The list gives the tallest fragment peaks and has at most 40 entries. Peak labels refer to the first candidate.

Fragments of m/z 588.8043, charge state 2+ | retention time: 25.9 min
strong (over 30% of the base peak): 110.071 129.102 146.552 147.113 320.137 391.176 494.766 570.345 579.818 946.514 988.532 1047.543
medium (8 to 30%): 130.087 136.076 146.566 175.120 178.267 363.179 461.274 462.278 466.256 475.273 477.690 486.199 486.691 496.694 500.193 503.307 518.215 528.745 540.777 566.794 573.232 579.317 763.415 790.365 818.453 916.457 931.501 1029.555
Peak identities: 147.113 = y1+; 763.415 = y6+; 931.501 = y8+; 466.256 = y8++; 988.532 = y9+; 494.766 = y9++; 129.102 = y1-H2O+; 130.087 = y1-NH3+; 363.179 = b8-H2O++
Peptide: STGPASNKWTK, 0.90
Modifications: none; Elemental formula: C51H81N15O17; Calculated monoisotopic mass: 1175.5935 Da; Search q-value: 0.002; Protein match: DENN domain-containing protein 5A (DENND5A, Q6IQ26); Position in protein: 679-689; Protein's organism: Homo sapiens; Neutral mass: 1175.594 Da; Order not fixed by the main ion series: S1-T2, P4-A5, S6-T10

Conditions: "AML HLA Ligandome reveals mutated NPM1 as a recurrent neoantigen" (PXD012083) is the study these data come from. Material from Homo sapiens was analysed. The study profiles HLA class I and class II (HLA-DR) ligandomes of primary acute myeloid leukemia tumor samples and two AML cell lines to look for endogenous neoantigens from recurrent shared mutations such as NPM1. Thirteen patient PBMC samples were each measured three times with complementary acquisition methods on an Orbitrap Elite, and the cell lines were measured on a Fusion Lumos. Prep note: protease digestion skipped. Fragmentation used: HCD.